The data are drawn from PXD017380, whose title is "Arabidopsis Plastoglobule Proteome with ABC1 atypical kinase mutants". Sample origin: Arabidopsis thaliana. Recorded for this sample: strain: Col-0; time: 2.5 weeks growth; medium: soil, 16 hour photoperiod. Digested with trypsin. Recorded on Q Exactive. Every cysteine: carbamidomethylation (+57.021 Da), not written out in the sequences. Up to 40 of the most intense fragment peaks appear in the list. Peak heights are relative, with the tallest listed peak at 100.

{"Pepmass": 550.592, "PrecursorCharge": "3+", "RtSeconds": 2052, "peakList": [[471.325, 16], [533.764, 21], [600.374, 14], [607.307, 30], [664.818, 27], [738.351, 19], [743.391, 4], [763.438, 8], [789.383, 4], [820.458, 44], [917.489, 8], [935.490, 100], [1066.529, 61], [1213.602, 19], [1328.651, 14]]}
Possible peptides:
1. SSFDFMDGYEKPVK	99%
Monoisotopic mass: 1648.7443 Da; Stretches of unproven order: K11-K14
Peak assignments:
m/z 471.325: y4
m/z 600.374: y5
m/z 763.438: y6
m/z 820.458: y7
m/z 935.490: y8
m/z 1066.529: y9
m/z 533.764: y9(2+)
m/z 1213.602: y10
m/z 607.307: y10(2+)
m/z 664.818: y11(2+)
m/z 738.351: y12(2+)
m/z 917.489: y8-H2O